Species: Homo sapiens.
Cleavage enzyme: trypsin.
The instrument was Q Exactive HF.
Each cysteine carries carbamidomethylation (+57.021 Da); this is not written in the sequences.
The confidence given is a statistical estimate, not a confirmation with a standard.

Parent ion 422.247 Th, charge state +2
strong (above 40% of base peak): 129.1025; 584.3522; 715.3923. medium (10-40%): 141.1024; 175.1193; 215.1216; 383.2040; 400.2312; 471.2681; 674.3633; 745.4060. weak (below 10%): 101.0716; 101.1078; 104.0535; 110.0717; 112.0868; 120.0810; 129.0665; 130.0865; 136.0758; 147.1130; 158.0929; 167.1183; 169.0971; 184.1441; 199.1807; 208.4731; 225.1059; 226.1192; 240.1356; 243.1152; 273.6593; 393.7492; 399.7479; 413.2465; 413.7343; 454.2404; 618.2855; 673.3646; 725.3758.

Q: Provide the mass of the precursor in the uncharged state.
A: M = (m/z − 1.00728) × 2 = 842.479 Da.

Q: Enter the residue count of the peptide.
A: It contains 7 residues.

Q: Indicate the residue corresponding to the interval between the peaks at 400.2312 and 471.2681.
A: For a gap of 71.0369, the match is alanine (A), with residue mass 71.0371.

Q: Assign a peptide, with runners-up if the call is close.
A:
1. KMIAPQR	99%

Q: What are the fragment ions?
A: 101.07 Imm-Q, 101.11 a(1), 104.05 Imm-M, 112.09 Imm-R-NH3, 141.10 int. AP-CO, 158.09 y(1)-NH3, 169.10 int. AP, 175.12 y(1), 226.12 int. PQ, 243.12 b(2)-NH3, 383.20 y(3)-NH3, 400.23 y(3), 413.25 p-H2O++, 413.73 p-NH3++, 454.24 y(4)-NH3, 471.27 y(4), 584.35 y(5), 715.39 y(6)

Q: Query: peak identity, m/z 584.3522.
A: The m/z 584.3522 peak is y(5), meaning the last 5 residues (IAPQR), charge 1+.

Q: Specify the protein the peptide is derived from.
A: Mitochondrial inner membrane m-AAA protease component paraplegin (SPG7, Q9UQ90), residues 756 to 762.

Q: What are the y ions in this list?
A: y1, y3, y4, y5 and y6.

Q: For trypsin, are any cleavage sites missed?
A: missed=1; after K1.